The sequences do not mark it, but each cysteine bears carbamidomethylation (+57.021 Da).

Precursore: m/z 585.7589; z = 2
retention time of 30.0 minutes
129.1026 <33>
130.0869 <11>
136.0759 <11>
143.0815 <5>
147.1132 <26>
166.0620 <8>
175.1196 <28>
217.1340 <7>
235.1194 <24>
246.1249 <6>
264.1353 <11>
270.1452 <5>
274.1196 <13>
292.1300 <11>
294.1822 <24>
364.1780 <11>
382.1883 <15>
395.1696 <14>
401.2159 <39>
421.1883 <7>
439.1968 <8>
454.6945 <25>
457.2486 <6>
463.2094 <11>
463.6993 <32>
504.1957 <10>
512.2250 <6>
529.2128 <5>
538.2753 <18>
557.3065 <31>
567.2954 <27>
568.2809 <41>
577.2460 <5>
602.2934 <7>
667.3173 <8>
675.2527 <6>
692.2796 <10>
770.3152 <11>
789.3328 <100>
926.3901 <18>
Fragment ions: y_1 (175.1196) | a_2 (217.1340) | int PH (235.1194) | b_3-H2O (364.1780) | b_3 (382.1883) | y_6++ (395.1696) | y_7-H2O++ (454.6945) | y_3 (463.2094) | y_7++ (463.6993) | y_8++ (512.2250) | p-NH3++ (577.2460) | y_5-NH3 (675.2527) | y_5 (692.2796) | y_6 (789.3328) | y_7 (926.3901)
Likeliest peptide: FPHPNDCQR (confident, 99%)
Modifications: only the fixed ones; Calculated monoisotopic mass: 1169.5036 Da; Precursor mass error: -0.3 ppm; Matched intensity: 45%; Bonds covered: 6 of 8; Source protein: Chitin-binding type-2 domain-containing protein (101739926, A0A8R2AIH9); Location: 174-182; Taxon: Bombyx mori; Measured neutral mass: 1169.503 Da

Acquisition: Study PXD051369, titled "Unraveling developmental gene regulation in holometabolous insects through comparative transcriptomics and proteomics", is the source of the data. Source organism: Bombyx mori. Sample details: material: whole animal; time: pupa, day 3 post-pupation; stage: pupa. Proteins were subjected to digestion with trypsin. Which instrument and fragmentation? Orbitrap Exploris 480 and HCD.